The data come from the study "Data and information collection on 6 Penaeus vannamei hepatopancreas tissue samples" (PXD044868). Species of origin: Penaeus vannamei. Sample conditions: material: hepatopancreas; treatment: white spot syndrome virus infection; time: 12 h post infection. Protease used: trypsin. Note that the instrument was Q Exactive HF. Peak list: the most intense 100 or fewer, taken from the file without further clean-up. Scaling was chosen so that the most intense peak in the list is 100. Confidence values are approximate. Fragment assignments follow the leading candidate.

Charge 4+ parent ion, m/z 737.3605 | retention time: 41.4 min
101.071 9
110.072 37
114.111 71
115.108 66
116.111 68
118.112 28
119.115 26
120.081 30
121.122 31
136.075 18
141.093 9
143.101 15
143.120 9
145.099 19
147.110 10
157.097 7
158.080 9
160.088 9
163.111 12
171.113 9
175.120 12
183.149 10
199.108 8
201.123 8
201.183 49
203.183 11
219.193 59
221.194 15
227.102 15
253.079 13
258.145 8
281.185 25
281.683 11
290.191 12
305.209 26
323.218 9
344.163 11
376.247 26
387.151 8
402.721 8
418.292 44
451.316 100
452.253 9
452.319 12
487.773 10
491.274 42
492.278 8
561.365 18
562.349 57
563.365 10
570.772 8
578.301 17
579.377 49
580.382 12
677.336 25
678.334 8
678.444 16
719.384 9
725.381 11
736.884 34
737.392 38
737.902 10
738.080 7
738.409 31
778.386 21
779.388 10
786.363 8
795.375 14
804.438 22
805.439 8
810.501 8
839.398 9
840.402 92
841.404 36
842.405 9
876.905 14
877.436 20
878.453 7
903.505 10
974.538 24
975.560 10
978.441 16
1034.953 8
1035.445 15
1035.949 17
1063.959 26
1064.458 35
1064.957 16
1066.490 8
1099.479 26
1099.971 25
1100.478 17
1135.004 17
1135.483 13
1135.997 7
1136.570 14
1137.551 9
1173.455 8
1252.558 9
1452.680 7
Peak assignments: immonium Q at 101.071; immonium H at 110.072; reporter ion at 114.111; reporter ion at 115.108; reporter ion at 116.111; reporter ion at 118.112; reporter ion at 119.115; reporter ion at 121.122; immonium Y at 136.075; int(AV-CO) at 143.120; int(AV) at 171.113; int(PE-CO) at 199.108; int(LS) at 201.123; int(PE) at 227.102; y2-NH3++ at 281.683; y2++ at 290.191; b1 at 376.247; y1 at 451.316; y1 isotope at 452.319; y7-H2O++ at 487.773; b2 at 491.274; b2 isotope at 492.278; y2-H2O at 561.365; y2-NH3 at 562.349; b3 at 578.301; y2 at 579.377; y2 isotope at 580.382; y3 at 678.444; b4 at 725.381; b12-H2O++ at 786.363; b12++ at 795.375; b5 at 840.402; b5 isotope at 841.404; b5 2nd isotope at 842.405; b13++ at 876.905; y7-H2O at 974.538; y7-NH3 at 975.560; b16++ at 1035.445; b16++ isotope at 1035.949; b17++ at 1063.959; b17++ isotope at 1064.458; b17++ 2nd isotope at 1064.957; b7 at 1066.490; b18++ at 1099.479; b18++ isotope at 1099.971; b18++ 2nd isotope at 1100.478; b19++ at 1135.004; b8 at 1137.551; b9 at 1252.558; b11 at 1452.680
Ranking:
  (itraq8)-ADSFDPEADLSHYSDDGAAVQK(itraq8)	confident
Chemical formula: C113[13C]14H192N32[15N]2O46
Calculated monoisotopic mass: 2945.4140 Da
Bonds covered: 17 of 21